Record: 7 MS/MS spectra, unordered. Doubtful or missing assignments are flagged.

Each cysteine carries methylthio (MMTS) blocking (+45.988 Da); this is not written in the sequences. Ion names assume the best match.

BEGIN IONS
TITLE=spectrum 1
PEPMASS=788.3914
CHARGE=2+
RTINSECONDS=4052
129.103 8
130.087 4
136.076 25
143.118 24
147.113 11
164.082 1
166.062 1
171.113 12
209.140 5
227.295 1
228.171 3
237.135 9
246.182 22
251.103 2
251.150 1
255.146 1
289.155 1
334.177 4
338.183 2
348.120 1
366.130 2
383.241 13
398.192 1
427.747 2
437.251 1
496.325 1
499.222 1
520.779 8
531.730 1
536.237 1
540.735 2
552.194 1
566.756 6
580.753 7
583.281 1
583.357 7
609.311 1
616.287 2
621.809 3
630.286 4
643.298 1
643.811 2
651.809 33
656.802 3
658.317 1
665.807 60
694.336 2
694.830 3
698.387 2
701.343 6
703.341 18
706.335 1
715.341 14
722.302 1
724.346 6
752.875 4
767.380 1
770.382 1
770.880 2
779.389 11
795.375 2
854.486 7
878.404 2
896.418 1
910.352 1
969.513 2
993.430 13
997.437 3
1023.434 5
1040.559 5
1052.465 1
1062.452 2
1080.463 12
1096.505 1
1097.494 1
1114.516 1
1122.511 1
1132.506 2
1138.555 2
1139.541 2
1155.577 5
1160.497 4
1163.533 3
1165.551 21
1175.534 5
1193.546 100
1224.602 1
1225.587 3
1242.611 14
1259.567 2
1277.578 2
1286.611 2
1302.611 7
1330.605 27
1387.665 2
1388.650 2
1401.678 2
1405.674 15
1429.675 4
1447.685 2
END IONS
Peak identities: 147.11 (y1), 246.18 (y2), 383.24 (y3), 496.33 (y4), 583.36 (y5), 698.39 (y6), 854.49 (y7), 427.75 (y7²⁺), 969.51 (y8), 1040.56 (y9), 520.78 (y9²⁺), 1155.58 (y10), 1242.61 (y11), 621.81 (y11²⁺), 1405.67 (y12), 703.34 (y12²⁺), 752.88 (y13²⁺), 171.11 (b2), 334.18 (b3), 536.24 (b5), 722.30 (b7), 878.40 (b8), 993.43 (b9), 1080.46 (b10), 540.74 (b10²⁺), 1193.55 (b11), 1330.61 (b12), 665.81 (b12²⁺), 1429.68 (b13), 715.34 (b13²⁺), 129.10 (y1-H2O), 130.09 (y1-NH3), 228.17 (y2-H2O), 1138.56 (y10-NH3), 1224.60 (y11-H2O), 1225.59 (y11-NH3), 1387.67 (y12-H2O), 1388.65 (y12-NH3), 694.34 (y12-H2O²⁺), 694.83 (y12-NH3²⁺), 1062.45 (b10-H2O), 531.73 (b10-H2O²⁺), 1175.53 (b11-H2O), 656.80 (b12-H2O²⁺), 706.34 (b13-H2O²⁺), 143.12 (a2), 1052.47 (a10), 1165.55 (a11), 1302.61 (a12), 1401.68 (a13), 779.39 (p-H2O²⁺), 209.14 (int(HV-CO)), 237.14 (int(HV)), 251.10 (int(YS)), 251.15 (int(LH)), 338.18 (int(SLH)), 348.12 (int(YSD-H2O)), 366.13 (int(YSD)), 437.25 (int(SLHV)), 136.08 (imm Y)
Best match: AVYSDADRDSLHVK (almost certain)
Explained intensity: 82%
Peptide ends: one end was not made by the enzyme

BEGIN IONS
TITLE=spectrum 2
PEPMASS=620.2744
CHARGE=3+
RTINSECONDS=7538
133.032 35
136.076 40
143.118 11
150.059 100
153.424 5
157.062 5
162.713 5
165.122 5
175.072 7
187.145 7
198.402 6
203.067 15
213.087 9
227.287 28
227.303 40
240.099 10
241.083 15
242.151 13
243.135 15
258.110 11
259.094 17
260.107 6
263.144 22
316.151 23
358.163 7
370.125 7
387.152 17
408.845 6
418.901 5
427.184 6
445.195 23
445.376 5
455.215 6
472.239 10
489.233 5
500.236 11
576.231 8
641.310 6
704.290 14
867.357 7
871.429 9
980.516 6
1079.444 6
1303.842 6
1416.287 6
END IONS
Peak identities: 150.06 (y1), 263.14 (y2), 203.07 (b2), 316.15 (b3), 445.20 (b4), 576.23 (b5), 704.29 (b6), 867.36 (b7), 427.18 (b4-H2O), 1079.44 (b9-H2O), 175.07 (a2), 240.10 (int(QE-H2O)), 241.08 (int(EE-H2O)), 242.15 (int(LQ)), 243.14 (int(LE)), 258.11 (int(QE)), 259.09 (int(EE)), 260.11 (int(MQ)), 358.16 (int(DLE)), 387.15 (int(QEE)), 472.24 (int(ETLQ)), 500.24 (int(LQEE)), 136.08 (imm Y)
Best match: SDLEMQYETLQEELM (almost certain)
Explained intensity: 64%
Protein: Keratin, type I cytoskeletal 9 (KRT9, P35527)
Residues: 272-286
Peptide ends: one end was not made by the enzyme

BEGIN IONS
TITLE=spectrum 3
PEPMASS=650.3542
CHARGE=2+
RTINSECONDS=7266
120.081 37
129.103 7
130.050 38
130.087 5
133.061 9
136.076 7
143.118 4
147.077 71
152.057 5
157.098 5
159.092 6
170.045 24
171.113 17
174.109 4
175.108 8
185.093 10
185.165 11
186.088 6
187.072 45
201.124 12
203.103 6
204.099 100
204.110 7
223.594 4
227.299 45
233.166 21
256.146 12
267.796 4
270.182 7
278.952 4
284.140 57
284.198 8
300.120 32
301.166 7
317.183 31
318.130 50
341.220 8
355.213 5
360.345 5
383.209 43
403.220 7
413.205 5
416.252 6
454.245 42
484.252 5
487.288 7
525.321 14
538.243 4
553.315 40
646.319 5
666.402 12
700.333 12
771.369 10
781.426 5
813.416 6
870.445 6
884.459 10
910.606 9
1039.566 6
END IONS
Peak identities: 147.08 (y1), 204.10 (y2), 317.18 (y3), 416.25 (y4), 487.29 (y5), 203.10 (b2), 318.13 (b3), 813.42 (b7), 884.46 (b8), 130.05 (y1-NH3), 186.09 (y2-H2O), 187.07 (y2-NH3), 185.09 (b2-H2O), 300.12 (b3-H2O), 413.21 (b4-H2O), 175.11 (a2), 143.12 (int(VA-CO)), 171.11 (int(VA)), 256.15 (int(PW-CO)), 270.18 (int(VAV)), 284.14 (int(PW)), 284.20 (int(AVI)), 341.22 (int(AVIG)), 383.21 (int(PWV)), 454.25 (int(PWVA)), 553.32 (int(PWVAV)), 666.40 (int(PWVAVI)), 159.09 (imm W)
Best match: TTDIPWVAVIGQ (highly likely)
Explained intensity: 69%
Peptide ends: one end was not made by the enzyme

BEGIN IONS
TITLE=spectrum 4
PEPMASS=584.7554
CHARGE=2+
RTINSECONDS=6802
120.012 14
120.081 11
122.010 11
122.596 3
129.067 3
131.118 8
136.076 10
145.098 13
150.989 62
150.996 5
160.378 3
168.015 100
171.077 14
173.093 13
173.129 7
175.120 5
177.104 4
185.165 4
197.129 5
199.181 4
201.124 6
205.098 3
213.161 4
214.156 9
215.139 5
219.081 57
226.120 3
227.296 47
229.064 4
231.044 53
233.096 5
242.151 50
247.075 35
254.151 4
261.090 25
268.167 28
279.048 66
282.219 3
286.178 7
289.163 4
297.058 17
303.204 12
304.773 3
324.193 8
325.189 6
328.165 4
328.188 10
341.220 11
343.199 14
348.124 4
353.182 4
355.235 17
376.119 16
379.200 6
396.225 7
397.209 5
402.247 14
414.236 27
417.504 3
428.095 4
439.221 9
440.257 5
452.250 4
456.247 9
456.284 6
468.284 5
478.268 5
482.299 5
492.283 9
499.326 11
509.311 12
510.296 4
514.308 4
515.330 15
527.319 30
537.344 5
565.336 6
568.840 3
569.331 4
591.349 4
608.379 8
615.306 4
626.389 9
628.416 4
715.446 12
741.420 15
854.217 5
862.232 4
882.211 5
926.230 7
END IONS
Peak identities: 168.02 (y1), 297.06 (y2), 428.10 (y3), 173.09 (b2), 286.18 (b3), 414.24 (b4), 527.32 (b5), 626.39 (b6), 741.42 (b7), 279.05 (y2-H2O), 268.17 (b3-H2O), 396.23 (b4-H2O), 397.21 (b4-NH3), 509.31 (b5-H2O), 510.30 (b5-NH3), 608.38 (b6-H2O), 145.10 (a2), 499.33 (a5), 325.19 (int(TLQ-H2O)), 328.19 (int(LVD)), 341.22 (int(QLV)), 343.20 (int(TLQ)), 355.24 (int(LQL)), 376.12 (int(DME)), 456.25 (int(QLVD)), 456.28 (int(TLQL))
Best match: ATLQLVDMEC (almost certain)
Explained intensity: 41%
Peptide ends: one end was not made by the enzyme

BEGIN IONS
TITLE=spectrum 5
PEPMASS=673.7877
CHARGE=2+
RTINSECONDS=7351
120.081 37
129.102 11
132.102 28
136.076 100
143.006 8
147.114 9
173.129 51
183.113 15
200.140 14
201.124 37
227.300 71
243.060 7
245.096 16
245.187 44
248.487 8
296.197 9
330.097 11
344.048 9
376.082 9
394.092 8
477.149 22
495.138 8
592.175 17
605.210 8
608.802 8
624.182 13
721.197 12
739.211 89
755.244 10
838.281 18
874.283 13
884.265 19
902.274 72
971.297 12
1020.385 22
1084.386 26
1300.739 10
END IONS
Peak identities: 132.10 (y1), 245.19 (y2), 245.10 (b2), 394.09 (b3), 495.14 (b4), 624.18 (b5), 739.21 (b6), 902.27 (b7), 330.10 (b3-CH4SO), 376.08 (b3-H2O), 721.20 (b6-H2O), 838.28 (b7-CH4SO), 884.27 (b7-H2O), 1084.39 (b9-H2O), 874.28 (a7), 173.13 (int(LS-CO)), 183.11 (int(LS-H2O)), 201.12 (int(LS)), 477.15 (int(PCTE)), 592.18 (int(PCTED)), 755.24 (int(PCTEDY)), 136.08 (imm Y)
Best match: M[+15.9949]PCTEDYLSLI (almost certain)
Explained intensity: 72%
Protein: Albumin (ALB, P02769)
Residues: 469-479
Peptide ends: one end was not made by the enzyme

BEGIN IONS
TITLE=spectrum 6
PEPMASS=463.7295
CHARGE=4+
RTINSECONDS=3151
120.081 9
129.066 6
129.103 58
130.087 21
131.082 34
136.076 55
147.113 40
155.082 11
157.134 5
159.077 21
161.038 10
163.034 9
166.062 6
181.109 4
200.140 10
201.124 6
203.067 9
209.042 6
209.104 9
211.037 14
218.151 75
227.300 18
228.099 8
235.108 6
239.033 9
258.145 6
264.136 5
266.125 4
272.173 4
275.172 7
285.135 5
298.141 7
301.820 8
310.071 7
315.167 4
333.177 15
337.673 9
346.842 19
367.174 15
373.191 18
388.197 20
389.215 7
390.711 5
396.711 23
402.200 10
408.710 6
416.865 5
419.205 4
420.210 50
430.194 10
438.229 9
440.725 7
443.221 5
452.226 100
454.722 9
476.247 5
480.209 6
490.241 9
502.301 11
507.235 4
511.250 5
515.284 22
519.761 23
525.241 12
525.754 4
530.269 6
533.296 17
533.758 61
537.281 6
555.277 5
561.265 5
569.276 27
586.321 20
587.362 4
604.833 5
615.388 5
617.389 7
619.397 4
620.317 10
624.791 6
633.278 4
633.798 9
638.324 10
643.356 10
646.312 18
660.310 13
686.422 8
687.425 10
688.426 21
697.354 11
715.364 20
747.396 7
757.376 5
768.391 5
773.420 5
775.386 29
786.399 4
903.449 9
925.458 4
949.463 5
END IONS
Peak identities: 147.11 (y1), 218.15 (y2), 333.18 (y3), 420.21 (y4), 533.30 (y5), 715.36 (y7), 786.40 (y8), 949.46 (y9), 159.08 (b2), 367.17 (b4), 525.24 (b6), 638.32 (b7), 775.39 (b8), 388.20 (b8²⁺), 903.45 (b9), 452.23 (b9²⁺), 301.82 (b9³⁺), 533.76 (b10²⁺), 569.28 (b11²⁺), 624.79 (b12²⁺), 416.87 (b12³⁺), 660.31 (b13²⁺), 129.10 (y1-H2O), 130.09 (y1-NH3), 200.14 (y2-H2O), 201.12 (y2-NH3), 315.17 (y3-H2O), 402.20 (y4-H2O), 515.28 (y5-H2O), 258.15 (y5-H2O²⁺), 586.32 (y6-H2O), 697.35 (y7-H2O), 768.39 (y8-H2O), 507.24 (b6-H2O), 620.32 (b7-H2O), 757.38 (b8-H2O), 131.08 (a2), 747.40 (a8), 181.11 (int(AH-CO)), 203.07 (int(SD)), 209.10 (int(AH)), 235.11 (int(YA)), 266.13 (int(HQ)), 136.08 (imm Y)
Best match: SAAHASLHQYAE[-18.0106]ALSDAK (about even) / SAAHASLHQYAEALS[-18.0106]DAK (less likely)

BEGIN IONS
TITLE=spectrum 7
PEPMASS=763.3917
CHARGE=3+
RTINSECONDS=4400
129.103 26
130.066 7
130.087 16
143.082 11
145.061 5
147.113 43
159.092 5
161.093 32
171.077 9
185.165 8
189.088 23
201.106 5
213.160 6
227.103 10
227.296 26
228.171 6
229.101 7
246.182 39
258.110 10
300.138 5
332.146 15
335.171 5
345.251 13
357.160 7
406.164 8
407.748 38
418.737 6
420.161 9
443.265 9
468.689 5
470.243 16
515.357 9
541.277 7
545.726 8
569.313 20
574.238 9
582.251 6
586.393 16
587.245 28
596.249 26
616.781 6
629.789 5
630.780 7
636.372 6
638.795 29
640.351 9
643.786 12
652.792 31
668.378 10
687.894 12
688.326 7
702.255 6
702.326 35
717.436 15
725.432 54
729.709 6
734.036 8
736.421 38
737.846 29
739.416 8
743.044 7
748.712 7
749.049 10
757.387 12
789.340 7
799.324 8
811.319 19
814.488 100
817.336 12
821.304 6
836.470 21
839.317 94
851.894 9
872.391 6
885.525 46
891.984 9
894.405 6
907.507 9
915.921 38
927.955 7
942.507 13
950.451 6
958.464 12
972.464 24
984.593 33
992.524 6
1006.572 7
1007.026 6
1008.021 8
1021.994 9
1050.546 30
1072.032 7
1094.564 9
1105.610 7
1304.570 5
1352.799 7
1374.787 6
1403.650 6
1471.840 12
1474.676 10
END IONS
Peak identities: nothing assigned
Best match: none found

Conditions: The sample derives from Arabidopsis thaliana. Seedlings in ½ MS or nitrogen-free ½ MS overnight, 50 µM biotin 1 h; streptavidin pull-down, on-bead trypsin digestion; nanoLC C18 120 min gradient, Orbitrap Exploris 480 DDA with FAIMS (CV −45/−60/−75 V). The enzyme used for digestion was trypsin. Tandem mass spectra were obtained on Orbitrap Exploris 480 by means of HCD fragmentation.